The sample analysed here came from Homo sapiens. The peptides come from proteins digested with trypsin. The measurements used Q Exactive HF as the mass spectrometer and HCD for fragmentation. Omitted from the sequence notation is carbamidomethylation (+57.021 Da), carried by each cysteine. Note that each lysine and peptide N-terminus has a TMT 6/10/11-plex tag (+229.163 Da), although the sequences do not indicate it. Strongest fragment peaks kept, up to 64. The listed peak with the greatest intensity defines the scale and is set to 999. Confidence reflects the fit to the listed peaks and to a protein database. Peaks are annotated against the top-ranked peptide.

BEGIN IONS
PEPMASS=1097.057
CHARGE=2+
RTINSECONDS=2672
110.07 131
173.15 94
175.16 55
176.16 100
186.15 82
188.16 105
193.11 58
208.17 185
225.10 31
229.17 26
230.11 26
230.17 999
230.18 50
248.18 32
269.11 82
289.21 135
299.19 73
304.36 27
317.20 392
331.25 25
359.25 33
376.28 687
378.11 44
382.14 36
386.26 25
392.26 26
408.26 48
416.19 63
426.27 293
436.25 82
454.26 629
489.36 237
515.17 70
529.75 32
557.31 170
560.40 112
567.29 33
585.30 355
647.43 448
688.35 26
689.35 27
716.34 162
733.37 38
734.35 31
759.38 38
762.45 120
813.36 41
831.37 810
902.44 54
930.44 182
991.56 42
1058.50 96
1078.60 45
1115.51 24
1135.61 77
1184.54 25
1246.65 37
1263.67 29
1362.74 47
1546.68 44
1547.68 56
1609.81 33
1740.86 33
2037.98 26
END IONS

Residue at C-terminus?
It is lysine (K).

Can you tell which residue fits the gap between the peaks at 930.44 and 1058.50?
The peaks are 128.06 apart, matching glutamine (Q) with residue mass 128.06.

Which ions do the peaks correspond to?
110.07 (H immonium), 230.11 (int. TQ), 230.17 (intact tag), 269.11 (int. HM), 289.21 (a1), 317.20 (b1), 359.25 (y1-NH3), 376.28 (y1), 378.11 (int. MMD), 426.27 (a2), 436.25 (b2-H2O), 454.26 (b2), 489.36 (y2), 515.17 (int. HMMD), 557.31 (a3), 560.40 (y3), 567.29 (b3-H2O), 585.30 (b3), 647.43 (y4), 688.35 (a4), 716.34 (b4), 762.45 (y5), 813.36 (b5-H2O), 831.37 (b5), 902.44 (a6), 930.44 (b6), 991.56 (y7), 1058.50 (b7), 1078.60 (y8), 1115.51 (b8), 1135.61 (y9), 1184.54 (b9-H2O), 1246.65 (y10-NH3), 1263.67 (y10), 1362.74 (y11), 1546.68 (b12), 1547.68 (b12+i)

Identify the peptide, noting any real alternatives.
{"SHMMDVQGSTQDSAIK": 0.99}

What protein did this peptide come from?
Protein disulfide-isomerase A4 (PDIA4, P13667), residues 371 to 386.

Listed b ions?
b1, b2, b3, b4, b5, b6, b7, b8 and b12.

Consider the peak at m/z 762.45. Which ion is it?
Ion y5 is the peak at m/z 762.45: the last 5 residues (DSAIK), charge 1+.

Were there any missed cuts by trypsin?
No, none.